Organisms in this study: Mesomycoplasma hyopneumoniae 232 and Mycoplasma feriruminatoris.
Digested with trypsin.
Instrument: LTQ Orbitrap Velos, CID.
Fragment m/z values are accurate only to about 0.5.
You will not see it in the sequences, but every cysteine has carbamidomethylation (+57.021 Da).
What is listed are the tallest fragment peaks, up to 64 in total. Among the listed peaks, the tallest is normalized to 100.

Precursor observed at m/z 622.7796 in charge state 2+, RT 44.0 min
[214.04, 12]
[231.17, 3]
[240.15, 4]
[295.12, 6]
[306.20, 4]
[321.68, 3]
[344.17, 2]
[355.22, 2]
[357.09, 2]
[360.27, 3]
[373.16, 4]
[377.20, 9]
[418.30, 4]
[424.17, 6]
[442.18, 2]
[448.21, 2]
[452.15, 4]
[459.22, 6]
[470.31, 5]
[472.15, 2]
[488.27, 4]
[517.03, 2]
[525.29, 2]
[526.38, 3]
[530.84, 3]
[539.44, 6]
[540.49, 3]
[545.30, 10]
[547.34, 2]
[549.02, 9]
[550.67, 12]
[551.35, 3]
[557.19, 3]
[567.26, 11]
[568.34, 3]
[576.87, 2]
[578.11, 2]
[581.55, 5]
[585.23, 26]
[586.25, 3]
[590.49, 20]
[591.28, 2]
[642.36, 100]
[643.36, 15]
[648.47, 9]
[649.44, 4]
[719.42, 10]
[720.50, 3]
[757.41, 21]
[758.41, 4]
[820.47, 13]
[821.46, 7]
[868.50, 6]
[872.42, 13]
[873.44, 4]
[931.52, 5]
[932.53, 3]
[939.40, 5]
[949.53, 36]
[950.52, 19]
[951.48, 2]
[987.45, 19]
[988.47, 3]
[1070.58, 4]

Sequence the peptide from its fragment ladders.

The uncharged mass of the precursor at m/z 622.7796 (2+) is 1243.545 Da.

From the C-terminus, the y series, with water plus one proton (19.018) as its origin:
y2 306.20: +287.18 = a gap that fits M + R, or T + W (order open)
y3 377.20: +71.00 = A
y4 448.21: +71.01 = A
y5 545.30: +97.09 = P
y6 642.36: +97.06 = P
y7 757.41: +115.05 = D
y8 872.42: +115.01 = D
y9 987.45: +115.03 = D
What remains between the final y ion and the whole peptide (MH+)? 257.10 = a gap that fits A + W, or C(+57.02) + P, or E + K/Q, or R + T (order open)

The b ions, taken from the N-terminus, build up from a proton (1.007):
b 373.16: +372.15 = a mass that would fit W + W
b 488.27: +115.11 = D
b 868.50: +380.23 = a gap, left open
b 939.40: +70.90 = A
b 1070.58: +131.18 = M
End of the b ladder to MH+ - H2O: 155.96 = R

Sequence with mass gaps: [257.10 Da]DDDPPAAMR.

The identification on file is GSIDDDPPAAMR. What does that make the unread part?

GSI weighs 257.138, for the gap of 257.10.
Total: 1243.550 Da calculated, 1243.545 Da from the precursor.

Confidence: 99%
Explained peaks: 240.15 [b3-H2O]; 306.20 [y2]; 321.68 [y6^2+]; 355.22 [b4-H2O]; 360.27 [y3-NH3]; 373.16 [b4]; 377.20 [y3]; 448.21 [y4]; 470.31 [b5-H2O]; 488.27 [b5]; 545.30 [y5]; 550.67 [y10^2+]; 585.23 [b6-H2O]; 586.25 [b6-H2O iso1]; 642.36 [y6]; 643.36 [y6 iso1]; 757.41 [y7]; 758.41 [y7 iso1]; 868.50 [b9]; 872.42 [y8]; 873.44 [y8 iso1]; 939.40 [b10]; 987.45 [y9]; 988.47 [y9 iso1]; 1070.58 [b11]